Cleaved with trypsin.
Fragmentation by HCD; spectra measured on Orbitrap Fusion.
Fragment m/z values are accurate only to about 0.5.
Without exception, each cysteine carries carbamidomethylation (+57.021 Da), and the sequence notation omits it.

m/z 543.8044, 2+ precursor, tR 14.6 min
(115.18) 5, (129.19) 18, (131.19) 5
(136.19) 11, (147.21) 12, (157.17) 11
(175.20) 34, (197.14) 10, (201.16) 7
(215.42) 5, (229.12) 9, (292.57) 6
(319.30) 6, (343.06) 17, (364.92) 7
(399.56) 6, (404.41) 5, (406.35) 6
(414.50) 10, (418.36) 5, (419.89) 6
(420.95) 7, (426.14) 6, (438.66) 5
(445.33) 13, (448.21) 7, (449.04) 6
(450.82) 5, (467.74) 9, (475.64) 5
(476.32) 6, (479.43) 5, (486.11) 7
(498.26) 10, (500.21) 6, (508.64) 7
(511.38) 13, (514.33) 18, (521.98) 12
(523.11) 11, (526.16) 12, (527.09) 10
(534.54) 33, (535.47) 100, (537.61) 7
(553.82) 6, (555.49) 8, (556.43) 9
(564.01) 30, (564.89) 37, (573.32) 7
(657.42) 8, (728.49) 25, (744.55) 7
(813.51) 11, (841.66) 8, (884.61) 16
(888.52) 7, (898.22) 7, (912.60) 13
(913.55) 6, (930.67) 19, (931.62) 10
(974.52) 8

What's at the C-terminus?
R, arginine.

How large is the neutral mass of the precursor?
It comes to 1085.594 Da, via (m/z − 1.00728) × 2.

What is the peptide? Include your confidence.
* RGEASGVALAR, very high, 99%

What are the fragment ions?
m/z 175.20: y1+
m/z 744.55: y8+
m/z 930.67: y10+
m/z 414.50: b4+
m/z 657.42: b7+
m/z 728.49: b8+
m/z 841.66: b9+
m/z 912.60: b10+
m/z 157.17: y1-H2O+
m/z 197.14: b2-NH3+
m/z 129.19: a1+
m/z 813.51: a9+
m/z 884.61: a10+
m/z 534.54: precursor-H2O++
m/z 931.62: y10+ isotope

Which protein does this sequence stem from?
Malonyl-CoA decarboxylase (KEC54_27010, A0AAX3WGS2), residues 49 to 59; it is shared, with other genes numbering 2.

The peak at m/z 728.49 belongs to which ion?
m/z 728.49 is identified as b8+, representing the first 8 residues (RGEASGVA), charge 1+.

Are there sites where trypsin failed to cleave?
1, located after R1.

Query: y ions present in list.
y1, y8 and y10.